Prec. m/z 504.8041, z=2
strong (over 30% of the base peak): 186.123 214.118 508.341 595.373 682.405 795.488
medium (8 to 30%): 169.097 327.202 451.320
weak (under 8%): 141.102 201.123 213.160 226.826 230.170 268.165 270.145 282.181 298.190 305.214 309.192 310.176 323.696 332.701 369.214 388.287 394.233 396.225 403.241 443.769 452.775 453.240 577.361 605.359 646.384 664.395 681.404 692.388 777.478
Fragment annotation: 451.320 [y1]; 508.341 [y2]; 595.373 [y3]; 682.405 [y4]; 795.488 [y5]; 214.118 [b2]; 327.202 [b3]; 577.361 [y3-H2O]; 664.395 [y4-H2O]; 332.701 [y4-H2O(2+)]; 777.478 [y5-H2O]; 309.192 [b3-H2O]; 310.176 [b3-NH3]; 396.225 [b4-H2O]; 186.123 [a2]; 201.123 [internal LS]; 213.160 [internal VL]; 305.214 [intact tag]
Top hit: NVLSSGK[TMTpro], probability 99%
PTMs: a TMTpro tag on K7
Calculated mass: 1007.5936 Da
Error: +0.0 ppm
Share of listed intensity explained: 87%
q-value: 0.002
Neutral mass: 1007.594 Da
Order taken from the database: N1-V2

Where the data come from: Proteins were subjected to digestion with trypsin. MS instrument: Orbitrap Fusion Lumos.